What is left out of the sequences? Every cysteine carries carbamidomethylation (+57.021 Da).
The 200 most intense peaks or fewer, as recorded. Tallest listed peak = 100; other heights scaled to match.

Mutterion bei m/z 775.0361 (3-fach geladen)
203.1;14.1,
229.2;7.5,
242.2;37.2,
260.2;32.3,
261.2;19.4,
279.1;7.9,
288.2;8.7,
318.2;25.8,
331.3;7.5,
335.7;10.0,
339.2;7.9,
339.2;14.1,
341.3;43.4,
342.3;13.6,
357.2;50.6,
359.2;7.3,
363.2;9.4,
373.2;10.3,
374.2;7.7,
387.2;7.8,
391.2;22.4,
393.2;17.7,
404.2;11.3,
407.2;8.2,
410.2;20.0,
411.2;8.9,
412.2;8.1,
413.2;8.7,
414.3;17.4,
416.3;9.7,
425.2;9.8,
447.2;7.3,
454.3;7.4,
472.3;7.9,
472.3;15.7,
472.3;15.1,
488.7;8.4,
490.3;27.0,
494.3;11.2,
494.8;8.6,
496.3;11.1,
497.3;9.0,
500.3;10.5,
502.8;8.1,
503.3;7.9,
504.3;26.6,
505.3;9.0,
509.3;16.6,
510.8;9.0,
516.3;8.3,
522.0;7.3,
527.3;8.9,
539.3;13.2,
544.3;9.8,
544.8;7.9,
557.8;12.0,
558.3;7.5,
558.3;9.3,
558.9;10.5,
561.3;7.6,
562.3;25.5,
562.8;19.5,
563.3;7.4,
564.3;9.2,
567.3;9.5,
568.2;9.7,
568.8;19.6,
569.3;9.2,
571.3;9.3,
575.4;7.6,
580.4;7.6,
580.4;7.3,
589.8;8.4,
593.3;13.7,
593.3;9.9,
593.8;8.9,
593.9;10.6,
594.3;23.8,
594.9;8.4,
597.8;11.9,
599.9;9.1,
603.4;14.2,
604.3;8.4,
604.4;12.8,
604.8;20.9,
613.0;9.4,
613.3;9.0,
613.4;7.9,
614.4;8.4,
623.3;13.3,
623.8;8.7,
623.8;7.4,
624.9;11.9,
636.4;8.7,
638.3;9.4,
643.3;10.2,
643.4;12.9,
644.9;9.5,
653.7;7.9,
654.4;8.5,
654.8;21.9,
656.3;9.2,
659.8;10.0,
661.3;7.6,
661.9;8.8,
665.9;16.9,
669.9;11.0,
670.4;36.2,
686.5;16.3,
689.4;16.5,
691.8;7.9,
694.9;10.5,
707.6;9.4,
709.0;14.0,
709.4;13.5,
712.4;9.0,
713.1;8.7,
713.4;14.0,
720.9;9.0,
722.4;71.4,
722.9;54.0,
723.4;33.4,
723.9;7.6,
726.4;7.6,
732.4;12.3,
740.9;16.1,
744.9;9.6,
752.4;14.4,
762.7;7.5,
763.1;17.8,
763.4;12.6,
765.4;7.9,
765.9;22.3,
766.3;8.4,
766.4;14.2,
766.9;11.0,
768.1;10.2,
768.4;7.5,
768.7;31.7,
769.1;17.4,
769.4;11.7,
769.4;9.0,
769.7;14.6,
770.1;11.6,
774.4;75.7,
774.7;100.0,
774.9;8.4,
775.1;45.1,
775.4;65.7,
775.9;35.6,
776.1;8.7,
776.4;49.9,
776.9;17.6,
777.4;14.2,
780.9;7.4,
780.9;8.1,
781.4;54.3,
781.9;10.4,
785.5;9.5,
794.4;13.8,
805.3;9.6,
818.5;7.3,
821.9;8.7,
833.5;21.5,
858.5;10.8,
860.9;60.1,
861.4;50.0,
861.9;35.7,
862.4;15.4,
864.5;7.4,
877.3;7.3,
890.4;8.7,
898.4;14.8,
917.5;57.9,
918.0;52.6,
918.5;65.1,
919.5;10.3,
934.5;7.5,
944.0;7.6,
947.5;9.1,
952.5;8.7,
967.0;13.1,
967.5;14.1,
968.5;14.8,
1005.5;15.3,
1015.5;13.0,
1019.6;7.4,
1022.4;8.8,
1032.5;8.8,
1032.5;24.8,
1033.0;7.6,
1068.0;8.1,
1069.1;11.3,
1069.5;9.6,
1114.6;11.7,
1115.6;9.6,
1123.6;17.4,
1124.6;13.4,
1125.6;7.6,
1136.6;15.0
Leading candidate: STAMVLCGSNDDKVEFVEPPK - 0.99
Mods: only the fixed ones
Formula: C99H159N25O35S2
Matched intensity: 11%
Backbone bonds with an ion: 8 of 20
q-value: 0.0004
Source protein: tRNA-aminoacylation cofactor ARC1 (ARC1, P46672)
Residues: 278-298
Annotation:
y15++ 860.9
y16++ 917.5
y3 341.3
b3 260.2
b5 490.3
y18++ 1032.5
y10++ 594.3
b4 391.2
b11 1136.6
b6 603.4
y12++ 709.0
b7 763.4

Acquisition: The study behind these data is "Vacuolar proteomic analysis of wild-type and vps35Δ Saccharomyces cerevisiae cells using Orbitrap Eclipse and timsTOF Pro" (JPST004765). The sample is from Saccharomyces cerevisiae. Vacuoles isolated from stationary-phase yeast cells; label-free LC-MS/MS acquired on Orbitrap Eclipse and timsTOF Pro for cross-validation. Sample conditions: strain: BY4741; material: isolated vacuoles; genotype: vps35 deletion; time: stationary phase. Digestion: trypsin. Fragments were measured at unit resolution, so match them within 0.5 m/z.